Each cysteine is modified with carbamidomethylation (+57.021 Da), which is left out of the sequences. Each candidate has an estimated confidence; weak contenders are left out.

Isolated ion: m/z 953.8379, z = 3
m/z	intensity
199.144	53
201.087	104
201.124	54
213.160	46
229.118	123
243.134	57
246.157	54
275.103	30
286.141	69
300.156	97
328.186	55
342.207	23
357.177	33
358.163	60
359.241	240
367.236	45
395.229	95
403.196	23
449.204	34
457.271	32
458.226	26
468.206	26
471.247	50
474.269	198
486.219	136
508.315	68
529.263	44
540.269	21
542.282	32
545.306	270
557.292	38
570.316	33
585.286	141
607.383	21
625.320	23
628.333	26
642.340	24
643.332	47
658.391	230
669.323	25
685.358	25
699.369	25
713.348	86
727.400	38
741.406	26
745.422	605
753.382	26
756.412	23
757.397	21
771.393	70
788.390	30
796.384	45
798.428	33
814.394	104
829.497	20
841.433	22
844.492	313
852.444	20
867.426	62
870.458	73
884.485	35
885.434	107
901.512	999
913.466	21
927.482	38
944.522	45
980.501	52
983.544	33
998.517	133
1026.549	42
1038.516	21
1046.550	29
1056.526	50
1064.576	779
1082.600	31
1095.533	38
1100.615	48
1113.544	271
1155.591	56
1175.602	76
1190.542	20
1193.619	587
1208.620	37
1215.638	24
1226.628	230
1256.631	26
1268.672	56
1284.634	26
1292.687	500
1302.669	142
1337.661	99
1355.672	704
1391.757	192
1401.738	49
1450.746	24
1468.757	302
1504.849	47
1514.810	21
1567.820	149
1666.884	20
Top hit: AEVGEVQTALDLEIVVEYGVSIADLAR
Probability: 99%
Formula: C126H207N31O44; Calculated mass: 2858.4913 Da; Error: +0.2 ppm; Cleavages seen: 24 of 26; Protein match: Alkaline shock protein 23 (SRIMR7_31900, A0ABY3Z9P9); Species: Streptomyces rimosus
Fragment annotation:
y_9: 901.512
y_10: 1064.576
b_13: 1355.672
y_7: 745.422
y_11: 1193.619
y_12: 1292.687
y_8: 844.492
b_14: 1468.757
b_11: 1113.544
y_5: 545.306
y_3: 359.241
b_12: 1226.628
y_6: 658.391
y_4: 474.269
y_13: 1391.757
b_15: 1567.820
b_6: 585.286
b_5: 486.219
b_10: 998.517
internal EV: 229.118
b_9: 885.434
b_2: 201.087
b_8: 814.394
b_13-H2O: 1337.661
b_3: 300.156
b_7: 713.348
y_11-H2O: 1175.602
internal EVG: 286.141
b_9-H2O: 867.426
internal DLE: 358.163
internal LE: 243.134
internal VVE: 328.186
internal SI: 201.124
y_2: 246.157
internal VV: 199.144
b_10-H2O: 980.501
internal LDLE: 471.247
y_14: 1504.849
internal IV: 213.160
b_8-H2O: 796.384
b_11-H2O: 1095.533
a_6: 557.292
b_12-H2O: 1208.620
y_9-NH3: 884.485
internal VEYG: 449.204
b_4: 357.177
b_5-H2O: 468.206
a_5: 458.226
a_7: 685.358
b_14-H2O: 1450.746
b_16: 1666.884

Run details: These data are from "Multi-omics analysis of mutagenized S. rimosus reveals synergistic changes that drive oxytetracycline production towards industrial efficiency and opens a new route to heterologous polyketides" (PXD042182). Biological source: Streptomyces rimosus subsp. rimosus. Conditions of this sample: material: cells. The proteins had been digested by trypsin. Acquired on Q Exactive HF. Fragment peaks have been charge-reduced to 1+ wherever their charge could be determined.